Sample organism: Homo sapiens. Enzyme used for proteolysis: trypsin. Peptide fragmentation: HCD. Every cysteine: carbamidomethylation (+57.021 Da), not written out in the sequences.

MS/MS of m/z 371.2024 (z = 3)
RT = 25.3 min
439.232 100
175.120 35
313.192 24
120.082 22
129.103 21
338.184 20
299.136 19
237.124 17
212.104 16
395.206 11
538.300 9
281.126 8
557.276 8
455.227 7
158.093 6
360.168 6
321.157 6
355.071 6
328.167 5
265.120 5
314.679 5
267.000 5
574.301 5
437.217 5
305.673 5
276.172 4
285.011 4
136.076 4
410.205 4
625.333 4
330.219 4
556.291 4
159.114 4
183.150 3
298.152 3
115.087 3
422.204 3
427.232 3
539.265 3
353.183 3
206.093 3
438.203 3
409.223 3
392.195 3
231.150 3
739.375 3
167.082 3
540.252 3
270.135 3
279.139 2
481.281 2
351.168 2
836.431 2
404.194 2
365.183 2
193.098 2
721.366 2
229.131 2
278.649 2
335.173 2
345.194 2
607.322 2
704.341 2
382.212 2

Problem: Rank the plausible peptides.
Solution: FKPNSVTYR
How sure: very strong

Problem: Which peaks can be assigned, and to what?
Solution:
F immonium: 120.082
Y immonium: 136.076
y1-17: 158.093
y1: 175.120
internal PN: 212.104
internal TY-28: 237.124
internal TY: 265.120
b2: 276.172
b5-18^2: 278.649
b5-17^2: 279.139
internal PNS-18: 281.126
internal PNS: 299.136
y2-17: 321.157
y2: 338.184
y7-17^2: 410.205
y3-17: 422.204
internal KPNS: 427.232
y3: 439.232
y4: 538.300
b5-18: 556.291
b5-17: 557.276
b5: 574.301
y5-18: 607.322
y5: 625.333
y6-18: 721.366
y6: 739.375
y7: 836.431

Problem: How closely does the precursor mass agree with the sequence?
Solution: A theoretical m/z of 371.2013 puts the error at +2.9 ppm.

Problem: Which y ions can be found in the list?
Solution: y1, y2, y3, y4, y5, y6 and y7.

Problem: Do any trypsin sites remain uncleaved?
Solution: No, none.

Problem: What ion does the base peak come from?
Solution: It is y3 at m/z 439.232: the last 3 residues (TYR), charge 1+.